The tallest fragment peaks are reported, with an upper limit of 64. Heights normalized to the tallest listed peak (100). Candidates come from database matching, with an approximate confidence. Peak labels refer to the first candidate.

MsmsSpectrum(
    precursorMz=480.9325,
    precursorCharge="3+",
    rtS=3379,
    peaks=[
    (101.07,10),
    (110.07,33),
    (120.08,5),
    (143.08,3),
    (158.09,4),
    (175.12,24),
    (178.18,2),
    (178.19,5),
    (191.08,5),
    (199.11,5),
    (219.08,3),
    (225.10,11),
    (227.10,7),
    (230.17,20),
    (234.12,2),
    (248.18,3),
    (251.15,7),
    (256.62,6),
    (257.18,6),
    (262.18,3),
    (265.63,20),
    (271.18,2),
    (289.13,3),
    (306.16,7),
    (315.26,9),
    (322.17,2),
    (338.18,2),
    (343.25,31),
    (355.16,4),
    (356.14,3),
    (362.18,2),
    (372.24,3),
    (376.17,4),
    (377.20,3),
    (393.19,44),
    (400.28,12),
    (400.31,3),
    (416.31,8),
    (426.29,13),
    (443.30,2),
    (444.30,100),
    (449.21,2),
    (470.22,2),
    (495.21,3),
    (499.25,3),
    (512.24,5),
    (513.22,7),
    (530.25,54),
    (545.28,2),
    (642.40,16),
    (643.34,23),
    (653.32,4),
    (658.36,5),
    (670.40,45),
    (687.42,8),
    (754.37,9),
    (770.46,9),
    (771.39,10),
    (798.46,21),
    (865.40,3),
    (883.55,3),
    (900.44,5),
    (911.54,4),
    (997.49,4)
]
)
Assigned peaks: 175.12 = y1 +R, 306.16 = y2 +M, 393.19 = y3 +S, 530.25 = y4 +H, 265.63 = y4²⁺, 643.34 = y5 +L, 322.17 = y5²⁺, 771.39 = y6 +Q, 900.44 = y7 +E, 997.49 = y8 +P, 499.25 = y8²⁺, 343.25 = b1 +[+229.1629]-L, 444.30 = b2 +T, 670.40 = b4 +PE, 798.46 = b5 +Q, 911.54 = b6 +L, 158.09 = y1-NH3, 289.13 = y2-NH3, 376.17 = y3-NH3, 512.24 = y4-H2O, 513.22 = y4-NH3, 256.62 = y4-H2O²⁺, 754.37 = y6-NH3, 377.20 = y6-H2O²⁺, 426.29 = b2-H2O, 315.26 = a1, 416.31 = a2, 642.40 = a4, 770.46 = a5, 883.55 = a6, 191.08 = internal SM-CO, 199.11 = internal TP, 219.08 = internal SM, 225.10 = internal HS, 227.10 = internal PE, 251.15 = internal LH, 338.18 = internal LHS, 355.16 = internal PEQ, 356.14 = internal HSM, 101.07 = imm(Q), 110.07 = imm(H), 230.17 = tag ion
Rank 1: [+229.1629]-LTPEQLHSMR 0.99
Modifications: a TMT 6/10/11-plex tag on the N-terminus
Chemical formula: C59[13C]4H106N17[15N]O18S
Theoretical neutral mass: 1439.7758 Da
Share of listed intensity explained: 88%
Bonds covered: 9 of 9
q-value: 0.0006
From protein: Cytochrome c oxidase assembly factor 3 homolog, mitochondrial (COA3, Q9Y2R0)
Taxon: Homo sapiens
Measured neutral mass: 1439.776 Da

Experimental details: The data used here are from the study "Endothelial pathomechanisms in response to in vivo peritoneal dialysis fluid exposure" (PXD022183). The origin of the sample is Homo sapiens. Proteins were proteolysed with trypsin. For these measurements the instrument was Q Exactive and fragmentation was done by HCD.